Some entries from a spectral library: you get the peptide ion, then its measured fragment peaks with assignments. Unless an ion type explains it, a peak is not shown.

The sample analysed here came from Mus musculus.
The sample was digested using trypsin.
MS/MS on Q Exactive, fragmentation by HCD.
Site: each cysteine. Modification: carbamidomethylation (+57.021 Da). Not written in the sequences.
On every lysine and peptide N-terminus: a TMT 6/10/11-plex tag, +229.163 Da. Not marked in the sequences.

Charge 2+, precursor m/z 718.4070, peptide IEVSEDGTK
230.170 : 100 <intact tag>
315.260 : 23 <a1>
343.254 : 28 <b1>
376.276 : 23 <y1>
444.302 : 9 <a2>
472.297 : 48 <b2>
477.323 : 4 <y2>
516.336 : 2 <y3-18>
534.345 : 64 <y3>
543.371 : 6 <a3>
571.366 : 14 <b3>
630.404 : 2 <a4>
640.388 : 2 <b4-18>
649.372 : 9 <y4>
658.398 : 8 <b4>
709.397 : 4 <p-18^2+>
759.443 : 2 <a5>
769.426 : 1 <b5-18>
778.414 : 4 <y5>
787.440 : 6 <b5>
847.435 : 2 <y6-18>
865.446 : 14 <y6>
902.467 : 28 <b6>
959.490 : 3 <b7>
964.514 : 9 <y7>
1060.539 : 2 <b8>
1075.545 : 3 <y8-18>
1093.556 : 7 <y8>
Confidence in the match: 0.99

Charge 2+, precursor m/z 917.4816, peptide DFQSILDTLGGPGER
120.081 : 22 <Imm-F>
155.082 : 7 <internal-GP>
158.093 : 7 <y1-17>
175.119 : 34 <y1>
197.128 : 5 <internal-TL-18>
201.123 : 5 <internal-SI>
215.139 : 6 <internal-TL>
229.118 : 6 <internal-LD>
230.170 : 89 <intact tag>
269.123 : 5 <internal-GGPG>
284.124 : 8 <internal-PGE>
345.197 : 100 <b1>
441.209 : 23 <y4-17>
458.236 : 17 <y4>
464.270 : 20 <a2>
492.266 : 25 <b2>
498.231 : 15 <y5-17>
555.251 : 8 <y6-17>
572.279 : 18 <y6>
620.324 : 58 <b3>
689.348 : 16 <b4-18>
707.356 : 42 <b4>
786.409 : 79 <y8>
792.447 : 9 <a5>
802.431 : 6 <b5-18>
820.437 : 15 <b5>
1014.520 : 8 <y10>
1048.548 : 28 <b7>
1127.604 : 6 <y11>
1149.601 : 6 <b8>
1214.638 : 5 <y12>
1325.667 : 5 <y13-17>
1489.760 : 7 <y14>
1490.753 : 8 <y14 isotope>
Confidence in the match: 0.99

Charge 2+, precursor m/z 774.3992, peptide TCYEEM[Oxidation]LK
230.170 : 100 <intact tag>
303.224 : 14 <a1>
331.218 : 24 <b1>
376.276 : 44 <y1>
463.254 : 7 <a2>
473.239 : 4 <b2-18>
489.360 : 15 <y2>
491.249 : 20 <b2>
572.398 : 29 <y3-64>
626.318 : 17 <a3>
654.312 : 12 <b3>
701.439 : 15 <y4-64>
742.397 : 81 <p-64^2+>
755.361 : 7 <a4>
783.355 : 21 <b4>
830.483 : 8 <y5-64>
884.404 : 8 <a5>
912.396 : 20 <b5>
993.541 : 8 <y6-64>
995.437 : 19 <b6-64>
1108.518 : 6 <b7-64>
1153.575 : 6 <y7-64>
1154.577 : 6 <y7-64 isotope>
Confidence in the match: 0.99